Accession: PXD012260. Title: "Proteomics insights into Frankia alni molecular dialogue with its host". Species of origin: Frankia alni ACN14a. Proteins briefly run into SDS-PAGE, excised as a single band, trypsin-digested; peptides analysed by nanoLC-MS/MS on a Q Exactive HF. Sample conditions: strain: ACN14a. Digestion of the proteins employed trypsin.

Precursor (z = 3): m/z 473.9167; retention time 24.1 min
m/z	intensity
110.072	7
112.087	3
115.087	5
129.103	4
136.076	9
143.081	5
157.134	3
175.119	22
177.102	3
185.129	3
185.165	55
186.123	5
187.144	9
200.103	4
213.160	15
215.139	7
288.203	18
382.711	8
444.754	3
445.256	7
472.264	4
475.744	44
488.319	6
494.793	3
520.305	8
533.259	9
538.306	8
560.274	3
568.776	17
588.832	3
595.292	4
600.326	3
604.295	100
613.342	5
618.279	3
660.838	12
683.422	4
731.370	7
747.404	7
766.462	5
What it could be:
1) VIAADGEFQASRR	99%
PTMs: none | Chemical formula: C60H98N20O20 | Monoisotopic mass: 1418.7266 Da | Mass error: +1.2 ppm | Intensity explained: 70% | Cleavages seen: 7 of 12 | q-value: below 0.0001 | Protein match: Membrane protease subunit, stomatin/prohibitin homolog (FRAAL4044, Q0RII2) | Species: Frankia alni
Ions assigned: 175.12 -> y1; 382.71 -> y6^2; 475.74 -> y8^2; 533.26 -> y9^2; 568.78 -> y10^2; 604.30 -> y11^2; 660.84 -> y12^2; 213.16 -> b2; 472.26 -> y4-NH3; 600.33 -> y5-NH3; 595.29 -> y11-H2O^2; 185.17 -> a2; 115.09 -> internal-AA-CO; 143.08 -> internal-AA; 157.13 -> internal-IA-CO; 185.13 -> internal-IA; 200.10 -> internal-QA; 112.09 -> immonium R-NH3